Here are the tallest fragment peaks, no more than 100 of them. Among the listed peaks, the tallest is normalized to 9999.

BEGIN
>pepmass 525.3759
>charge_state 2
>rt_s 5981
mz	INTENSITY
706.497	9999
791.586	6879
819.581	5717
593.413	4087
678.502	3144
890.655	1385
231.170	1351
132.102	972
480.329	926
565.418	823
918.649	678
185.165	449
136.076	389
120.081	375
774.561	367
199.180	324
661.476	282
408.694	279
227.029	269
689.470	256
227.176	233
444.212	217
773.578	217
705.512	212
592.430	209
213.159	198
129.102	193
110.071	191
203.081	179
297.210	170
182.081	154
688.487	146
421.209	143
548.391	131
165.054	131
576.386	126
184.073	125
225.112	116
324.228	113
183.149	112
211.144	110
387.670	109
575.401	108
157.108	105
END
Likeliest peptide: LPRLLLLVL (unlikely); alternatively RLPLLLLVL (unlikely); alternatively RPLLILIVL (unlikely); alternatively RILPLLLVL (unlikely)
The evidence is split between these peptides.
Measured neutral mass: 1048.737 Da
Explained peaks for the first candidate: y1 (132.102), y2 (231.170), b2 (211.144), b4 (480.329), b5 (593.413), b5 2+ (297.210), b6 (706.497), b7 (819.581), b8 (918.649), y2-H2O (213.159), b5-H2O (575.401), b5-NH3 (576.386), b6-H2O (688.487), b6-NH3 (689.470), a2 (183.149), a5 (565.418), a6 (678.502), a7 (791.586), a8 (890.655), internal LL-CO (199.180), internal LL (227.176)

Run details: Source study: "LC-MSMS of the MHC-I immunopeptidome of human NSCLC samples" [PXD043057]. Sample species: Homo sapiens. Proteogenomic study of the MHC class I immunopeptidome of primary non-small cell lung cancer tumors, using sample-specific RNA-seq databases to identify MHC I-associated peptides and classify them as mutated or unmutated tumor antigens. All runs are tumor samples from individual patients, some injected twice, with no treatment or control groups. Recorded for this sample: material: lung tumor tissue; clinical group: non-small cell lung carcinoma; extract: MHC class I immunoprecipitation (W6/32), eluted peptides. The spectra come from peptides that were not subjected to protease digestion. Analysis was carried out on orbitrap.